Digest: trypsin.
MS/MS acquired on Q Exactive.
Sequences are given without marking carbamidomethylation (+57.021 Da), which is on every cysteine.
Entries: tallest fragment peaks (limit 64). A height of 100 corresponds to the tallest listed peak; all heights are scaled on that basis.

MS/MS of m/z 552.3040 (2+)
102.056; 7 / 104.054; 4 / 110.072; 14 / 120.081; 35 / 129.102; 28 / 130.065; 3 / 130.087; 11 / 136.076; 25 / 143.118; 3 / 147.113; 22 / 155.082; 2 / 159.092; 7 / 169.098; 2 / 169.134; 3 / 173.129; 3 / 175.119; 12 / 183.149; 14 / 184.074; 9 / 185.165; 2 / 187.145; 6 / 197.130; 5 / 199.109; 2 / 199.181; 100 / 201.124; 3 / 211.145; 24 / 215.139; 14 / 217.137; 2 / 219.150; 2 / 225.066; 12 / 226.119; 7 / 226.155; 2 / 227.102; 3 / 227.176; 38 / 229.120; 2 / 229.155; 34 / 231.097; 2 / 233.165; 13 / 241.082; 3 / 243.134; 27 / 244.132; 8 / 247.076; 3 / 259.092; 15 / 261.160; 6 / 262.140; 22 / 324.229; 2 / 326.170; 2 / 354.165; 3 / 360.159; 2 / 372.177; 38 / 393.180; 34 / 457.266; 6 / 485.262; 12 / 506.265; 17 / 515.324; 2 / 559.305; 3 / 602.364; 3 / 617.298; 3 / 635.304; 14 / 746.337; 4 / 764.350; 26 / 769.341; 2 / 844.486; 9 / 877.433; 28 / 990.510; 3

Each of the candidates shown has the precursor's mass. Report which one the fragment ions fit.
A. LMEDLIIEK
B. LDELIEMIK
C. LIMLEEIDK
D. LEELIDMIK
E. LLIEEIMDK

Selected: E, LLIEEIMDK. Matched b and y fragment ions: 2 for A, 3 for B, 5 for C, 6 for D and 9 for E.

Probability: 99%
Peak annotations:
102.056,imm. E
104.054,imm. M
129.102,y1-H2O
130.087,y1-NH3
147.113,y1
199.181,a2
215.139,int IE-CO
227.176,b2
231.097,int EE-CO
241.082,int EE-H2O
243.134,int IE
244.132,y2-H2O
247.076,int MD
259.092,int EE
262.140,y2
354.165,int IEE-H2O
360.159,int IMD
372.177,int IEE
393.180,y3
485.262,int LIEE
506.265,y4
617.298,y5-H2O
635.304,y5
746.337,y6-H2O
764.350,y6
877.433,y7
990.510,y8